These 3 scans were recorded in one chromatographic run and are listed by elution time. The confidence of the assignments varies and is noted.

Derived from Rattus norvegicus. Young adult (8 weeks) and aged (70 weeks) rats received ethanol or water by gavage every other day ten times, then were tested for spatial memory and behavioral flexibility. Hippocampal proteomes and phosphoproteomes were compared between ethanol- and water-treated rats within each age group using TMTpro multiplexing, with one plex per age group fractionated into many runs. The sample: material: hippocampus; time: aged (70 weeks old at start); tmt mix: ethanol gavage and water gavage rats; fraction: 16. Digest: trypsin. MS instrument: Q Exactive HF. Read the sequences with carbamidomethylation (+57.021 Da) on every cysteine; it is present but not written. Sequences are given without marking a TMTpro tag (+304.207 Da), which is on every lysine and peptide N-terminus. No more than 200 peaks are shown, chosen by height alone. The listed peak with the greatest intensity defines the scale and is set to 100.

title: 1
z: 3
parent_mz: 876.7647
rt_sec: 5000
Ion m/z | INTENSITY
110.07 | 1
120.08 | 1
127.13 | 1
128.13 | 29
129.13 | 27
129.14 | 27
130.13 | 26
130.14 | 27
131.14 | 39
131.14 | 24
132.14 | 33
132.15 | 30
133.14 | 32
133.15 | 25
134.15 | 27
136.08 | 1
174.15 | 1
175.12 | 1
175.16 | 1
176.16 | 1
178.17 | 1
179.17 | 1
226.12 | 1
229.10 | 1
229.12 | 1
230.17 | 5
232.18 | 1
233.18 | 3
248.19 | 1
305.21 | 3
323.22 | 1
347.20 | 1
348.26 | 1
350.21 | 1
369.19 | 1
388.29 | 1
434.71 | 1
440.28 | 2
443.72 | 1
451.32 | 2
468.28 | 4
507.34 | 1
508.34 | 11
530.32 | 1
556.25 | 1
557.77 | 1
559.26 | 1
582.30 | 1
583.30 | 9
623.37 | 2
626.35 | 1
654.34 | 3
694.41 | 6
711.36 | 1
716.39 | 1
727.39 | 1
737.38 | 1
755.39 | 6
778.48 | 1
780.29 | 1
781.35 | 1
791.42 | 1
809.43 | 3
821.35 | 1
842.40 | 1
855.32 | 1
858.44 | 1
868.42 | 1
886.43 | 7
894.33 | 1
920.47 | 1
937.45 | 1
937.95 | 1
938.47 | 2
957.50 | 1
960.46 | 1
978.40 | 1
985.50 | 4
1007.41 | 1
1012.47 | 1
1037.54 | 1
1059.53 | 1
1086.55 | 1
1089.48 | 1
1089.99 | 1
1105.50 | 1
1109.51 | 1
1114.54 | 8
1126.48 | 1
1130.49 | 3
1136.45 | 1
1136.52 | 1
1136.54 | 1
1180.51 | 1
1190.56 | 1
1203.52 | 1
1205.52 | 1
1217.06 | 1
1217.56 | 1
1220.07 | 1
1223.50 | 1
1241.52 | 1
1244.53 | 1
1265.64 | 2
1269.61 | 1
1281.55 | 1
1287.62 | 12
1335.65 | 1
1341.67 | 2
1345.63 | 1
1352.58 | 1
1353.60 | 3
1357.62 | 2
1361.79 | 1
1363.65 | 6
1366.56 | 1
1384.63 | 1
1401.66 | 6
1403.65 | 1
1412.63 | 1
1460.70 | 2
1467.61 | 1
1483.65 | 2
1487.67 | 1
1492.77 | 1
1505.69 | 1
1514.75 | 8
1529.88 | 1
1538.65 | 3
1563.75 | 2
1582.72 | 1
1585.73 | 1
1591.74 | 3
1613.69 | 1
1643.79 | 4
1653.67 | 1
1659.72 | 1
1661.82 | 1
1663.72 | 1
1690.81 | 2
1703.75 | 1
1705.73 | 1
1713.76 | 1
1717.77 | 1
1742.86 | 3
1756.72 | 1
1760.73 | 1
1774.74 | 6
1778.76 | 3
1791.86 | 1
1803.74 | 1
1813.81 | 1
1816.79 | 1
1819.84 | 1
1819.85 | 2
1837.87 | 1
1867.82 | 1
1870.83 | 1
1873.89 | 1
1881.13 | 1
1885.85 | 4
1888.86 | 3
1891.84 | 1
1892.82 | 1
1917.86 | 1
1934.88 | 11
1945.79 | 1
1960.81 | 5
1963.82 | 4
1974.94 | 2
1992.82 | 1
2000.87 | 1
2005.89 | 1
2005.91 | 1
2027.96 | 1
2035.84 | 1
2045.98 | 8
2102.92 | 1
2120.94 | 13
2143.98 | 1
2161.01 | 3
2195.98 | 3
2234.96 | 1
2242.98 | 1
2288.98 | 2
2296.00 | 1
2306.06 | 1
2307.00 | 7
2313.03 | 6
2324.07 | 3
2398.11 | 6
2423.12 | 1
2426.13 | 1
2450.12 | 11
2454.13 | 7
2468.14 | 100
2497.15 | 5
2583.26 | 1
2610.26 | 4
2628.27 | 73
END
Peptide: unknown

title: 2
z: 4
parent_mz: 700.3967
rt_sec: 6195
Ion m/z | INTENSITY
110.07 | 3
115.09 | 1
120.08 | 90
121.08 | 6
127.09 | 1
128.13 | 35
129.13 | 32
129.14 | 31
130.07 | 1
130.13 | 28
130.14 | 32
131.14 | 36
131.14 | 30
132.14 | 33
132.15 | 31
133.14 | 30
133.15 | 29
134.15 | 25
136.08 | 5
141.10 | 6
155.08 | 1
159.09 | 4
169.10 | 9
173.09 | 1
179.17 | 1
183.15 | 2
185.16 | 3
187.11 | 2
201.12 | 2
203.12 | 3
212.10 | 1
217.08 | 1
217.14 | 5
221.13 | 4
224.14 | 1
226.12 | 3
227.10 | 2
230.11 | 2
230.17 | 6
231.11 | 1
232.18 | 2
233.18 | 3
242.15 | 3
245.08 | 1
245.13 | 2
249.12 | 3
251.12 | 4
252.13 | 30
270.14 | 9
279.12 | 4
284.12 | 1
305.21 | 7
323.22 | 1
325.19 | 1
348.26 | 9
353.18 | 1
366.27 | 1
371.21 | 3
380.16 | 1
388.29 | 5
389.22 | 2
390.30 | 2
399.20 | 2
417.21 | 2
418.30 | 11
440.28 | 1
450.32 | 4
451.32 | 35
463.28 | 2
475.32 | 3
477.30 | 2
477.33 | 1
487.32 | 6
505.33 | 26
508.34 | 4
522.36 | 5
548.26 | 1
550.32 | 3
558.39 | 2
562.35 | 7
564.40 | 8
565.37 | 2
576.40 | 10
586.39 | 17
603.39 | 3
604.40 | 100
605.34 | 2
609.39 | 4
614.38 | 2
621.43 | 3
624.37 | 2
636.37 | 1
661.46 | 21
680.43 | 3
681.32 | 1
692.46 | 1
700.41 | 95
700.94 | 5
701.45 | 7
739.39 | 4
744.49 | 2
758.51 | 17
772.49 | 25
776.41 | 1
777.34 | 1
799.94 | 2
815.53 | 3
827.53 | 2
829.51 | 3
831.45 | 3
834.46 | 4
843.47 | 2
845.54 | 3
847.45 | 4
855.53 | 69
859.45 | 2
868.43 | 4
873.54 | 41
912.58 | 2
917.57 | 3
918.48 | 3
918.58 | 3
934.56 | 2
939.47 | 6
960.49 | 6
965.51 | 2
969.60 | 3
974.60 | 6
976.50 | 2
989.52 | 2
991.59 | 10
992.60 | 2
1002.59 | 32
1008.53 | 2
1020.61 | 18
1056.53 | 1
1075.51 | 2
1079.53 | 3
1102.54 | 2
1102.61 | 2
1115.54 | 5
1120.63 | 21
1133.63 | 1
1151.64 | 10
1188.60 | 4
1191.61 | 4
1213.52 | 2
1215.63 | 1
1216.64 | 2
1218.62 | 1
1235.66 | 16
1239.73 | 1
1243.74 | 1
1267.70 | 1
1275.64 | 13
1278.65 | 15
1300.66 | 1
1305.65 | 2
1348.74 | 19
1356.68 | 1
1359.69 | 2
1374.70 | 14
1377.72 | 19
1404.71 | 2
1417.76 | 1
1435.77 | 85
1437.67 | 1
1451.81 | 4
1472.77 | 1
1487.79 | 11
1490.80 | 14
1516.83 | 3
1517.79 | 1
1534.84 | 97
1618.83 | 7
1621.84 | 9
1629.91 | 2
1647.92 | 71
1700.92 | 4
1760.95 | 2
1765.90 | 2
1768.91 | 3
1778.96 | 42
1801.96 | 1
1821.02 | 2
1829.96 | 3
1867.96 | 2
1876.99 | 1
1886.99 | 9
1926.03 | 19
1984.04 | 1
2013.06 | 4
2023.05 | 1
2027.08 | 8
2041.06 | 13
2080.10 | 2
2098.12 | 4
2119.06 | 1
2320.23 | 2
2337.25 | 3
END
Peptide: LSVPATFMLVSLDEGPGPPIK and a sodium ion in place of a proton (+21.982 Da), position not fixed by the fragments [probable]
Fragment annotation:
604.40  b3
1534.84  y12
120.08  F immonium
1435.77  y11
1647.92  y13
855.53  b6-H2O
1778.96  y14
873.54  b6
131.14  reporter ion
451.32  y1
128.13  reporter ion
132.14  reporter ion
1002.59  b7-H2O
129.13  reporter ion
130.14  reporter ion
132.15  reporter ion
129.14  reporter ion
252.13  PGP internal
133.14  reporter ion
131.14  reporter ion
133.15  reporter ion
130.13  reporter ion
505.33  b2
772.49  b5
134.15  reporter ion
1120.63  y8
661.46  y3
1926.03  y15
1348.74  y10
1020.61  b7
586.39  b3-H2O
758.51  y4
1235.66  y9
2041.06  b17
418.30  b1
576.40  a3
1151.64  b8
270.14  PAT internal
1886.99  b15
169.10  PA internal
564.40  y2
2027.08  y16
305.21  whole tag
141.10  PA-CO internal
121.08  F immonium 13C
487.32  b2-H2O
217.14  ML-CO internal
2013.06  a17
221.13  TF-CO internal
2098.12  y17
279.12  FM internal
251.12  FM-CO internal
1516.83  y12-H2O
1829.96  b14
249.12  TF internal
845.54  a6
969.60  y7
815.53  y5
1102.61  y8-H2O
390.30  a1
245.13  ML internal
992.60  a7
1629.91  y13-H2O
1760.95  y14-H2O
744.49  a5
417.21  PATF internal
201.12  SL internal
912.58  y6
187.11  SV internal
2080.10  y17-H2O
173.09  AT internal
548.26  PATFM internal
155.08  GP internal
1801.96  a14
127.09  GP-CO internal
2023.05  b17-H2O
477.33  a2
380.16  TFM internal
231.11  TF-H2O internal
1984.04  b16
1218.62  y9-NH3
1133.63  b8-H2O
1417.76  y11-H2O
212.10  GPG internal

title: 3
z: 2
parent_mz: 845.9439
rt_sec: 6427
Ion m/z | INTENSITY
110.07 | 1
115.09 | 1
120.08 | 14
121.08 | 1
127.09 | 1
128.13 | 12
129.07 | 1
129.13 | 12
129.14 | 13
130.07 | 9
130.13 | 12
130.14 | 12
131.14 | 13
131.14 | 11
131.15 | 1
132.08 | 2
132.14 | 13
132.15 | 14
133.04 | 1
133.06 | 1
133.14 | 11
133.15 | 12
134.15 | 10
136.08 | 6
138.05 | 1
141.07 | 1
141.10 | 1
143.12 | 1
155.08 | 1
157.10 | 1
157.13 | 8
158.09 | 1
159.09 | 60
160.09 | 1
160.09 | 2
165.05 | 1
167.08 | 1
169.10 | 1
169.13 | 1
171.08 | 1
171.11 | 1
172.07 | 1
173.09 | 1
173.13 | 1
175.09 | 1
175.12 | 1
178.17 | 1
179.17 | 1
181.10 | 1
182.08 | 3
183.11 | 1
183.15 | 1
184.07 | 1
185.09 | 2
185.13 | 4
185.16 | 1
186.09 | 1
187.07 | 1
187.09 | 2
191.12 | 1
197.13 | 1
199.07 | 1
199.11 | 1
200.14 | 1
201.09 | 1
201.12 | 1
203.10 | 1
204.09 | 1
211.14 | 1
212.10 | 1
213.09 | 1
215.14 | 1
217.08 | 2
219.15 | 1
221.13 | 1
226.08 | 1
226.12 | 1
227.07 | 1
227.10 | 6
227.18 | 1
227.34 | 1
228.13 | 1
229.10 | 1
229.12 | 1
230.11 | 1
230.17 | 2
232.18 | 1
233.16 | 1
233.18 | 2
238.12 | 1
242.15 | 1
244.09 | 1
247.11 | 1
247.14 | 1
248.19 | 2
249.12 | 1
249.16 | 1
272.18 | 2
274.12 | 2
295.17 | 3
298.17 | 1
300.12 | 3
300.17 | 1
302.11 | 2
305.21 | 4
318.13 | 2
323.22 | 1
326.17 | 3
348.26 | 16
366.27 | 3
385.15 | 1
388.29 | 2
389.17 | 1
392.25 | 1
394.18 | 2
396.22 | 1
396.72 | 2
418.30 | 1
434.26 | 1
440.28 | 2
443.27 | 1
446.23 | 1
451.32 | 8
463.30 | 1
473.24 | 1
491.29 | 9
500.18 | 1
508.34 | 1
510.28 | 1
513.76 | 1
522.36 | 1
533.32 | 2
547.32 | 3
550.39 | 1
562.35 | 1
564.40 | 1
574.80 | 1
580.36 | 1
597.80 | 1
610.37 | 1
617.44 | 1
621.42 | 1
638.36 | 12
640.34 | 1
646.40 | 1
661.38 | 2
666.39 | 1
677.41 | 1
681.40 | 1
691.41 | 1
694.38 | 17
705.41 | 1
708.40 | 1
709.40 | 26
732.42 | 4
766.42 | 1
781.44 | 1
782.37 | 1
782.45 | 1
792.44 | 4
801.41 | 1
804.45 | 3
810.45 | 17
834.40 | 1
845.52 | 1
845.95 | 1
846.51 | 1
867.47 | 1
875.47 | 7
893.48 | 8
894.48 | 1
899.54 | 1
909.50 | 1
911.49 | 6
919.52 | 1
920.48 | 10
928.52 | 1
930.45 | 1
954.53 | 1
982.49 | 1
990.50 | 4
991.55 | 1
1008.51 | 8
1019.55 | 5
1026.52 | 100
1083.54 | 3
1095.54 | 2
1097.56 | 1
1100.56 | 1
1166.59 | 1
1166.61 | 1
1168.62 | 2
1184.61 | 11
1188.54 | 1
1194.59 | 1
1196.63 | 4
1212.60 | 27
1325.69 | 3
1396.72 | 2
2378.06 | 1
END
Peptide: WFATTDWIAIY [secure]
Fragment annotation:
1026.52  b6
159.09  W immonium
1212.60  b7
709.40  b3
810.45  b4
120.08  F immonium
132.15  reporter ion
131.14  reporter ion
132.14  reporter ion
129.14  reporter ion
128.13  reporter ion
638.36  b2
129.13  reporter ion
130.13  reporter ion
130.14  reporter ion
133.15  reporter ion
131.14  reporter ion
133.14  reporter ion
1184.61  a7
134.15  reporter ion
491.29  b1
157.13  IA-CO internal
1008.51  b6-H2O
893.48  b5-H2O
911.49  b5
136.08  Y immonium
185.13  IA internal
305.21  whole tag
792.44  b4-H2O
300.12  TTD-H2O internal
182.08  y1
295.17  y2
1325.69  b8
302.11  DW internal
274.12  DW-CO internal
272.18  WI-CO internal
318.13  TTD internal
217.08  TD internal
185.09  TT-H2O internal
1396.72  b9
160.09  W immonium 13C
300.17  WI internal
463.30  a1
681.40  a3
389.17  ATTD internal
155.08  AT-H2O internal
845.95  parent++
782.45  a4
610.37  a2
982.49  y8
199.07  TD-H2O internal
121.08  F immonium 13C
173.09  AT internal
1194.59  b7-H2O
203.10  TT internal
131.15  reporter ion